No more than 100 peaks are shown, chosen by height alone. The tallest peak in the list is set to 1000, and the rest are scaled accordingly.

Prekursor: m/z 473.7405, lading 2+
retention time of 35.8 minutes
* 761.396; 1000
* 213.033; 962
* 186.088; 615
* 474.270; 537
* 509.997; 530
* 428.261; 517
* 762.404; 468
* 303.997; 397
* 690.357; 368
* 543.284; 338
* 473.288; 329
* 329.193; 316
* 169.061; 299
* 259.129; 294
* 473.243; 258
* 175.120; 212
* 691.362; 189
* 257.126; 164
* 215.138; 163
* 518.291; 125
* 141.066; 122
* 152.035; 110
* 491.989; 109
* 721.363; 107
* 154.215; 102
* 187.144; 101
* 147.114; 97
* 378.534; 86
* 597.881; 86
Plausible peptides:
1. GQAFDVGPR (very strong)
Precursor mass error: -0.4 ppm; Cleavages seen: 6 of 8; From protein: Mitogen-activated protein kinase (mapk1, Q7ZW72); Precursor neutral mass: 945.466 Da
Peak identities: y1 at 175.120; y3 at 329.193; y4 at 428.261; y5 at 543.284; y6 at 690.357; y7 at 761.396; b2 at 186.088; b3 at 257.126; b2-NH3 at 169.061; y6 13C at 691.362; y7 13C at 762.404

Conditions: The sample originates from Danio rerio. Conditions of this sample: material: photoreceptor outer segments (retina); genotype: bbs1 knockout; time: adult, 5 months; extract: sucrose gradient enriched outer segments. The digestion used trypsin. Tandem mass spectra were obtained on Q Exactive HF by means of HCD fragmentation.